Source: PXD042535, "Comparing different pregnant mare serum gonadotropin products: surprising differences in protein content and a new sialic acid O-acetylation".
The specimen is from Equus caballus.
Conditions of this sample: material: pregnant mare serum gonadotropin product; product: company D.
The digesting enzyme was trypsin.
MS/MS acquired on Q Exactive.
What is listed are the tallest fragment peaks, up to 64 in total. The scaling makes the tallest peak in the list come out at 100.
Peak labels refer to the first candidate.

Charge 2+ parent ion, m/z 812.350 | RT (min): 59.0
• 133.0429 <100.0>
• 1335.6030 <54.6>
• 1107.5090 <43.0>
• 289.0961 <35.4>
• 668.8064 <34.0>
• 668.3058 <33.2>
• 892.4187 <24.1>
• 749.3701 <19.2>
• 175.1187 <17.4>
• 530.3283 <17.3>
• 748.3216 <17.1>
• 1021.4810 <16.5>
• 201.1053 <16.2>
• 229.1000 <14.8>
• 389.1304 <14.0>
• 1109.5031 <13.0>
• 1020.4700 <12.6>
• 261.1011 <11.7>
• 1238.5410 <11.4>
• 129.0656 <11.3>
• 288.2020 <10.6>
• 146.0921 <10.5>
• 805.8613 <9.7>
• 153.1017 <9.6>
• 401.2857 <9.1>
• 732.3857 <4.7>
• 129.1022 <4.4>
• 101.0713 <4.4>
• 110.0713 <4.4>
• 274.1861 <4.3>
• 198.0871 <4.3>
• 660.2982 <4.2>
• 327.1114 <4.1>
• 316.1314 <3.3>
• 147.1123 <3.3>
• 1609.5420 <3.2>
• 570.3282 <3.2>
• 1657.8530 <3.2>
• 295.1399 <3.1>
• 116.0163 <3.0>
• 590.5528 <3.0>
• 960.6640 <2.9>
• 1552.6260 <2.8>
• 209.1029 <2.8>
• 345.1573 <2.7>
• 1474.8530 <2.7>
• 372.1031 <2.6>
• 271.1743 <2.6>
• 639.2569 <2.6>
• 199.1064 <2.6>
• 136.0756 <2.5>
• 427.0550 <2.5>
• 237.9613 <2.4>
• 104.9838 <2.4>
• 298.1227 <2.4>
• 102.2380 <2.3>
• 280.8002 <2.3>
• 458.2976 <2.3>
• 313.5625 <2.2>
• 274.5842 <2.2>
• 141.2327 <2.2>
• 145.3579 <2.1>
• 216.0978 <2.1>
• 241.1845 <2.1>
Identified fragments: 175.1187: y(1); 288.2020: y(2); 401.2857: y(3); 530.3283: y(4); 732.3857: y(6); 892.4187: y(7); 1020.4700: y(8); 1107.5090: y(9); 1238.5410: y(10); 1335.6030: y(11); 668.3058: y(11)^2; 748.3216: y(12)^2; 129.0656: b(2); 289.0961: b(3); 271.1743: y(2)-NH3; 101.0713: a(2); 261.1011: a(3); 198.0871: SQ-H2O internal; 201.1053: PM-CO internal; 216.0978: SQ internal; 229.1000: PM internal; 298.1227: PMS-H2O internal; 316.1314: PMS internal; 389.1304: C[Carbamidomethyl]PM internal; 133.0429: imm C(cam); 668.8064: y(11)^2 iso1
Peptide matches:
* GAC[Carbamidomethyl]PMSQC[Carbamidomethyl]SDEIIR, firm
Modifications: carbamidomethylation on C3 and carbamidomethylation on C8
Chemical formula: C63H106N20O24S3
Matched intensity: 75%
Backbone bonds with an ion: 11 of 13
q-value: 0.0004
Observed mass: 1622.685 Da